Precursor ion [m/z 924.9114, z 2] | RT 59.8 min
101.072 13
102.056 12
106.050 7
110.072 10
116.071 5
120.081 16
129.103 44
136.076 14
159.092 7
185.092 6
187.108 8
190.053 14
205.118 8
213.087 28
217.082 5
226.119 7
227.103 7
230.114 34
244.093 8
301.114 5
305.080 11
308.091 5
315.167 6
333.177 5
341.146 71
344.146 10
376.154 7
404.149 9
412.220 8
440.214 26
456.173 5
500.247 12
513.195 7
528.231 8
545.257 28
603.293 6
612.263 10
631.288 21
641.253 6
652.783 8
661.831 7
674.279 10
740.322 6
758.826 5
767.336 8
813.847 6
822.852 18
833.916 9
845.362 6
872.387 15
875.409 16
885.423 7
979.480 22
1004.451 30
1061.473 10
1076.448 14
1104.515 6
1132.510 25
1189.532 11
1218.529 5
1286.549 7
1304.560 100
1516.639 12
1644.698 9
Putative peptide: LDDRMPFEGAGDPDQVS
Estimated confidence: 99%
Modified residues: none
Error: +4.7 ppm
Cleavages seen: 12 of 16
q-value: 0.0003
Annotated peaks:
101.072 13 imm(Q)
102.056 12 imm(E)
106.050 7 y1
110.072 10 none
116.071 5 none
120.081 16 imm(F)
129.103 44 none
136.076 14 none
159.092 7 none
185.092 6 internal DP-28
187.108 8 y2-18
190.053 14 none
205.118 8 y2
213.087 28 internal DP
217.082 5 none
226.119 7 none
227.103 7 none
230.114 34 none
244.093 8 internal DQ
301.114 5 internal GAGD
305.080 11 none
308.091 5 none
315.167 6 y3-18
333.177 5 y3
341.146 71 internal PDQ
344.146 10 b3
376.154 7 none
404.149 9 none
412.220 8 none
440.214 26 internal PDQV
456.173 5 internal DPDQ
500.247 12 b4
513.195 7 none
528.231 8 y5-17
545.257 28 y5
603.293 6 a5
612.263 10 none
631.288 21 b5
641.253 6 none
652.783 8 b12^2
661.831 7 none
674.279 10 none
740.322 6 none
758.826 5 b14^2
767.336 8 none
813.847 6 b15-18^2
822.852 18 b15^2
833.916 9 none
845.362 6 y9
872.387 15 b16^2
875.409 16 b7
885.423 7 none
979.480 22 none
1004.451 30 b8
1061.473 10 b9
1076.448 14 none
1104.515 6 a10
1132.510 25 b10
1189.532 11 b11
1218.529 5 y12
1286.549 7 b12-18
1304.560 100 b12
1516.639 12 b14
1644.698 9 b15

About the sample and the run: Species of origin: Mus musculus. No protease digestion was performed before the peptides were measured. Fragmentation was carried out by HCD.